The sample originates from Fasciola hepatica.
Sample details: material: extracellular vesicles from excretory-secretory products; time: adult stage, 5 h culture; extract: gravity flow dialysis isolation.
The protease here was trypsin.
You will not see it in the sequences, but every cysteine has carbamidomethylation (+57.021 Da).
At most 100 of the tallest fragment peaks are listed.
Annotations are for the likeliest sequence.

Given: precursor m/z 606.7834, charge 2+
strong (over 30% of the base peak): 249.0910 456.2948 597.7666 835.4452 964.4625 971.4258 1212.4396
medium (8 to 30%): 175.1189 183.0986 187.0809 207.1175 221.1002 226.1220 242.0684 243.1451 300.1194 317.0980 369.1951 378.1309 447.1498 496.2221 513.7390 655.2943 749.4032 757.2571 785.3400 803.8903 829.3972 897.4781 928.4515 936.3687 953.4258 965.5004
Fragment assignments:
175.1189  y1 +R
456.2948  y4 +PLA
835.4452  y7 +SYE
964.4625  y8 +E
249.0910  b2 +M(ox)T
378.1309  b3 +E
757.2571  b6 +SYE
447.1498  b4-18
597.7666  precursor-18^2
Leading candidate: M(ox)TESYEPLAR [0.90]
Formula: C51H81N13O19S | Precursor mass error: +2.5 ppm | Share of listed intensity explained: 36% | Bond coverage: 4 of 9 | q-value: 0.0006 | Source protein: Autophagy-related protein 9 (D915_003289, A0A4E0RUF8) | Location: 373-382 | Protein's organism: Fasciola hepatica